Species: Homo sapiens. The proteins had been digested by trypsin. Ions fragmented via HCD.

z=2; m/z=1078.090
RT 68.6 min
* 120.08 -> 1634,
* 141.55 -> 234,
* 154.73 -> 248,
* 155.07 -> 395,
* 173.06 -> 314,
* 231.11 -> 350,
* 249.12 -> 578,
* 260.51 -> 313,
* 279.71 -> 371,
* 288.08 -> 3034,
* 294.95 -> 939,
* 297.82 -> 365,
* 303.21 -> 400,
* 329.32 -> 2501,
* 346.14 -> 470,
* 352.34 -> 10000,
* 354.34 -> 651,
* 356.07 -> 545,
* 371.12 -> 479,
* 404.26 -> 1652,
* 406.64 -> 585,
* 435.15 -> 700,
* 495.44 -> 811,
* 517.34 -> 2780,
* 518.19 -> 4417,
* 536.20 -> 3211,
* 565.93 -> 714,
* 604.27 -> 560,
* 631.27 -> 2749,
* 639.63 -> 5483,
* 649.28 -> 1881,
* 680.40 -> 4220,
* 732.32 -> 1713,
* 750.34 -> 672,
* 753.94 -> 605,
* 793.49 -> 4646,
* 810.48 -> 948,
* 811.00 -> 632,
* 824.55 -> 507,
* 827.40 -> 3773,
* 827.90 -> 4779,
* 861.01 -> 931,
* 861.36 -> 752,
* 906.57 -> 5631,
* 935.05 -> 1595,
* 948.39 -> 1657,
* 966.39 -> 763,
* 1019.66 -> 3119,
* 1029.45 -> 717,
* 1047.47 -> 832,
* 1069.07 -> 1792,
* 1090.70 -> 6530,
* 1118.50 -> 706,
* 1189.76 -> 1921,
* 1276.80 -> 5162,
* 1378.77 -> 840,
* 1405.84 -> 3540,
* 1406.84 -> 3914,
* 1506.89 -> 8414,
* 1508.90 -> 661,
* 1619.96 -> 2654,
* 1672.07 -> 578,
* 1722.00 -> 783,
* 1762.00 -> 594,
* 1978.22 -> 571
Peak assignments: y(2) 303.21; y(3) 404.26; y(4) 517.34; y(5) 680.40; y(6) 793.49; y(7) 906.57; y(8) 1019.66; y(9) 1090.70; y(10) 1189.76; y(11) 1276.80; y(12) 1405.84; y(13) 1506.89; y(13) 2+ 753.94; y(14) 1619.96; y(14) 2+ 810.48; y(15) 2+ 861.01; b(2) 173.06; b(3) 288.08; b(4) 435.15; b(5) 536.20; b(6) 649.28; b(7) 750.34; b(9) 966.39; b(5)-H2O 518.19; b(6)-H2O 631.27; b(7)-H2O 732.32; b(8)-H2O 861.36; b(9)-H2O 948.39; b(10)-H2O 1047.47; b(11)-H2O 1118.50; p-H2O 2+ 1069.07; internal FT-H2O 231.11; internal FT 249.12; F immonium 120.08; y(12) isotope 1406.84
Peptide call: DGDFTLTESVAILLYLTRK [99%]
Formula: C98H159N23O31
Backbone bonds with an ion: 16 of 18
Species: Homo sapiens
Observed mass: 2154.165 Da
Order taken from the database: D1-G2, R18-K19